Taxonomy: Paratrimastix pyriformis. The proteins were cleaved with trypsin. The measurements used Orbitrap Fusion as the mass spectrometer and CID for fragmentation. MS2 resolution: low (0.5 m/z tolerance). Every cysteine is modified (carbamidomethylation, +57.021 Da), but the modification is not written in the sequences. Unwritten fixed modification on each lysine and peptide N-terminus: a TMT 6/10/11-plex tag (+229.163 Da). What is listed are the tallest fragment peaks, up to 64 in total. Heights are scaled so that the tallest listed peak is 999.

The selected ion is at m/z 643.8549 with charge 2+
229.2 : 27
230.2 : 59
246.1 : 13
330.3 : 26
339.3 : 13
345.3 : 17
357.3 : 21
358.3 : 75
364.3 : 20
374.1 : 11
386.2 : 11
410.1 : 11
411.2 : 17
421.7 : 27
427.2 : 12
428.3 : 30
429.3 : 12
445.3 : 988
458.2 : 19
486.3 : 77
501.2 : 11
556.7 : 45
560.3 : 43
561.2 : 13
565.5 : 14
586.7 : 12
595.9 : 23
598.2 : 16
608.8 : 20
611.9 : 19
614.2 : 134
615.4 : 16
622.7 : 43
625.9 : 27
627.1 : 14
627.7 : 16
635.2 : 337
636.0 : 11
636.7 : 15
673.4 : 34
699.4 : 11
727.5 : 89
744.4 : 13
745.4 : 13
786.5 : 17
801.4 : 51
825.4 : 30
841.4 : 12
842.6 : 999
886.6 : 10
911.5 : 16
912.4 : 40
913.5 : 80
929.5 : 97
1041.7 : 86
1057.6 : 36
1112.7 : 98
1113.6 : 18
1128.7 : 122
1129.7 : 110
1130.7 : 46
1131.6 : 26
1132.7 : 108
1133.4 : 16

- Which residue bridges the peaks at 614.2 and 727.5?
  The separation is 113.3, consistent with leucine or isoleucine (L/I) at residue mass 113.1.

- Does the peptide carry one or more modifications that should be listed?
  Modifications to report: none.

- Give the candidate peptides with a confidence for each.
  QQQLDAQAR (confident)

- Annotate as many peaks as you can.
  229.2 (y2-NH3), 330.3 (a1), 357.3 (y3-NH3), 358.3 (b1), 428.3 (y4-NH3), 445.3 (y4), 486.3 (b2), 560.3 (y5), 561.2 (y5+i), 614.2 (b3), 615.4 (b3+i), 635.2 (prec-H2O(2+)), 673.4 (y6), 727.5 (b4), 801.4 (y7), 825.4 (b5-NH3), 842.6 (b5), 912.4 (y8-NH3), 913.5 (b6), 929.5 (y8), 1041.7 (b7), 1112.7 (b8), 1113.6 (b8+i)

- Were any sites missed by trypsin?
  Zero missed sites.

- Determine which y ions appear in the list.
  y4, y5, y6, y7 and y8.

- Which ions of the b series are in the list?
  b1, b2, b3, b4, b5, b6, b7 and b8.